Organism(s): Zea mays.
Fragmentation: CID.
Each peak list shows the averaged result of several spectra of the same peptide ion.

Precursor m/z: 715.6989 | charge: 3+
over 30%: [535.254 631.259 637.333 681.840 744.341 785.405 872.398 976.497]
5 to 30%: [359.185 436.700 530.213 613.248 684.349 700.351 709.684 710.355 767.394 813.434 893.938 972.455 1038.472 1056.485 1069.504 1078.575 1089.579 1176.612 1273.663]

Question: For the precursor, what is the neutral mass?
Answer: 2144.075 Da, which is the difference m/z − 1.00728 multiplied by 3.

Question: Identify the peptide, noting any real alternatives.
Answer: RDEETLQPSIYLNNLPDK, 99%

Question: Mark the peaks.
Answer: y3 at 359.185; y6 at 700.351; y7 at 813.434; y8 at 976.497; y9 at 1089.579; y10 at 1176.612; y11 at 1273.663; y11²⁺ at 637.333; b4 at 530.213; b5 at 631.259; b6 at 744.341; b7 at 872.398; b7²⁺ at 436.700; b9 at 1056.485; b15²⁺ at 893.938; b5-H2O at 613.248; b9-H2O at 1038.472; parent-H2O³⁺ at 709.684